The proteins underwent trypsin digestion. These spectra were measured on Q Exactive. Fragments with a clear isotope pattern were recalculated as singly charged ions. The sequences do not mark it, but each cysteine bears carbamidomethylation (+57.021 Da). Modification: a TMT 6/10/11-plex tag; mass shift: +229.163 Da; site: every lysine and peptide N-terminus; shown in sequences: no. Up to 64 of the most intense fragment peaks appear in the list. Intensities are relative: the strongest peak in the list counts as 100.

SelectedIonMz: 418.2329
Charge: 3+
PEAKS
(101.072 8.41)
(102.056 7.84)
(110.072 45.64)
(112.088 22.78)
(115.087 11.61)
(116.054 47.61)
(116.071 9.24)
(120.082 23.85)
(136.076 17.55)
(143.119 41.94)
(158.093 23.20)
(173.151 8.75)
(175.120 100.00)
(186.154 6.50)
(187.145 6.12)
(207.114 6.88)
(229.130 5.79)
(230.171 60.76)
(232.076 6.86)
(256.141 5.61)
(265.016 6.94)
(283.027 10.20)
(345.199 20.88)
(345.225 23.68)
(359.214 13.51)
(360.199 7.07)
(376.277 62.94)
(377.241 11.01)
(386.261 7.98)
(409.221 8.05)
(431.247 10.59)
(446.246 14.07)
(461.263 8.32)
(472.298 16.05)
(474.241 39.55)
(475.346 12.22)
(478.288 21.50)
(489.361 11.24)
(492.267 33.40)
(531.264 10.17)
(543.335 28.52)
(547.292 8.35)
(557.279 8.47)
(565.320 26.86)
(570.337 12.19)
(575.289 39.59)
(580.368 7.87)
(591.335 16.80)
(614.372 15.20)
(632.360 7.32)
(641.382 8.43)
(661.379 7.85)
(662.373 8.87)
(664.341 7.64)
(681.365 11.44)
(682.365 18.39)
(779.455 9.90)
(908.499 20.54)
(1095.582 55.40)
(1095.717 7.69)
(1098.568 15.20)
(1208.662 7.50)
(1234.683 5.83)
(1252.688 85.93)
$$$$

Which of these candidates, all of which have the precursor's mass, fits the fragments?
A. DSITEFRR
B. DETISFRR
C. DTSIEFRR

B.

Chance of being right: 98%
Matched peaks: y1 = 175.120, p = 1252.688, whole tag = 230.171, b3 = 575.289, b2 = 474.241, y4 = 565.320, F immonium = 120.082, y1-17 = 158.093, R-17 immonium = 112.088, y3 = 478.288, b1 = 345.199, y7 = 908.499, a2 = 446.246, y6 = 779.455, b3-18 = 557.279, a3 = 547.292, y3-17 = 461.263, y5-17 = 661.379, E immonium = 102.056